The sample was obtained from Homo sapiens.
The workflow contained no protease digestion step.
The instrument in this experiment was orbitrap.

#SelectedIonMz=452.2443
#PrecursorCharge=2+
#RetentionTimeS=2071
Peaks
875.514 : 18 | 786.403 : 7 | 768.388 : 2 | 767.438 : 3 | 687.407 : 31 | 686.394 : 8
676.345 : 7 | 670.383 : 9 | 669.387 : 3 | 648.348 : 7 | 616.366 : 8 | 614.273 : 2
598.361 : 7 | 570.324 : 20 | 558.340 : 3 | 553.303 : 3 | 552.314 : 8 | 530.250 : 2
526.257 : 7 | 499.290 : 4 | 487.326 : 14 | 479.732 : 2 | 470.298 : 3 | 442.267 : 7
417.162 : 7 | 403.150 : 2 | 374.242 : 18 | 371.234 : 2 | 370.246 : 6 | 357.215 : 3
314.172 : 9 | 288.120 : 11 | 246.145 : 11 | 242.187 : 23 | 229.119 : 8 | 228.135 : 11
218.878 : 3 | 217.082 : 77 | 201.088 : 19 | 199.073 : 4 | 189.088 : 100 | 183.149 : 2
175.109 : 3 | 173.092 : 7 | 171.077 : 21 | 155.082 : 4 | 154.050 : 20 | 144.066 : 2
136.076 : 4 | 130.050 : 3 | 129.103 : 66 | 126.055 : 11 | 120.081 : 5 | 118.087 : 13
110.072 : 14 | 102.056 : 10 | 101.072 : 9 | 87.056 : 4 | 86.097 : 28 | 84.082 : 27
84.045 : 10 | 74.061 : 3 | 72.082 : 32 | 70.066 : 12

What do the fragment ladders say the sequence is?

Precursor at m/z 452.2443 and 2+, hence neutral mass 902.474 Da.

Series: y; read from: C-terminus; start: water plus a proton (19.018):
y1 118.087: +99.069 = V
y2 246.145: +128.058 = Q
y3 374.242: +128.097 = K
y4 487.326: +113.084 = L/I
y5 616.366: +129.040 = E
y6 687.407: +71.041 = A
Difference between MH+ and the last y ion: 216.07 = a gap that could be C + L/I, or D + T, or E + S

b series, N-terminal residue first, counted from a proton (1.007):
b2 217.082: +216.075 = a gap that could be C + L/I, or D + T, or E + S
b3 288.120: +71.038 = A
b4 417.162: +129.042 = E
b5 530.250: +113.088 = L/I
b7 786.403: +256.153 = a gap that could be K + Q
Interval from the last b ion to the full peptide (MH+ less H2O): 99.07 = V

From these steps alone: [216.075 Da]AELKQV. Leu and Ile weigh the same, so both are written L.

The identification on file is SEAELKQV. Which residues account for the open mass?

SE weighs 216.075, for the gap of 216.075.
The peptide's calculated mass is 902.471 Da.

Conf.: 99%
Assignments: 189.088 (a2), 217.082 (b2), 72.082 (Imm-V), 687.407 (y6), 86.097 (Imm-L/I), 84.082 (Imm-K-NH3), 242.187 (int. LK), 201.088 (int. EA), 374.242 (y3), 487.326 (y4), 118.087 (y1), 288.120 (b3), 228.135 (y2-H2O), 246.145 (y2), 84.045 (Imm-E-H2O), 102.056 (Imm-E), 314.172 (int. AEL), 670.383 (y6-NH3), 101.072 (Imm-Q), 229.119 (y2-NH3), 616.366 (y5), 173.092 (int. EA-CO), 598.361 (y5-H2O), 442.267 (int. AELK), 786.403 (b7), 417.162 (b4), 370.246 (int. LKQ), 499.290 (int. ELKQ), 199.073 (b2-H2O), 470.298 (y4-NH3), 357.215 (y3-NH3), 530.250 (b5), 768.388 (b7-H2O)